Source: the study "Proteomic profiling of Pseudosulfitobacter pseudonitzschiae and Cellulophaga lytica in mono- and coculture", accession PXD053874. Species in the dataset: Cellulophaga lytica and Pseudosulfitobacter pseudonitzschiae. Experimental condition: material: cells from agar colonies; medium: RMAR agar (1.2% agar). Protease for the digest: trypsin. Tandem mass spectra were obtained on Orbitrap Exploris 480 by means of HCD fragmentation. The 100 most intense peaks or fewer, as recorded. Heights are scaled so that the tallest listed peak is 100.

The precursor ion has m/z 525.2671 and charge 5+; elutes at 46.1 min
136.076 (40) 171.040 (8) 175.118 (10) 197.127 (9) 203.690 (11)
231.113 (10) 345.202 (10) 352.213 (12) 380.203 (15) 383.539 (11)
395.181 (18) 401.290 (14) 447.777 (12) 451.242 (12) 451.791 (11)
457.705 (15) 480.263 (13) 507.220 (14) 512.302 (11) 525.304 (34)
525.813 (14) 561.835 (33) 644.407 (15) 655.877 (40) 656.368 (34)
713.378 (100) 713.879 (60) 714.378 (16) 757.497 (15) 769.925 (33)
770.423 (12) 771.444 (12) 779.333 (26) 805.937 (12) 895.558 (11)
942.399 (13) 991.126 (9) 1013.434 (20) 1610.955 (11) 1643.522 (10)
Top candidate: VEHPDNSYAALDGMVEHIKDILR
Probability correct: 0.99
Competing matches: none found
Modified residues: none | Formula: C114H180N32O37S | Precursor error: +3.2 ppm | Backbone bonds with an ion: 13 of 22 | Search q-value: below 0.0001 | From protein: Serine--tRNA ligase (Celly_1767, F0RBG9) | Location: 291-313 | Neutral mass: 2621.299 Da | Stretches of unproven order: V1-S7, G13-M14, K19-D20
What each peak is:
713.378  y12^2
713.879  y12^2 iso1
136.076  immonium Y
655.877  y11^2
769.925  y13^2
561.835  y9^2
779.333  b7
1013.434  b9
714.378  y12^2 iso2
757.497  y6
644.407  y5
401.290  y3
507.220  b9^2
942.399  b8
447.777  y7^2
770.423  y13^2 iso1
512.302  y8^2
175.118  y1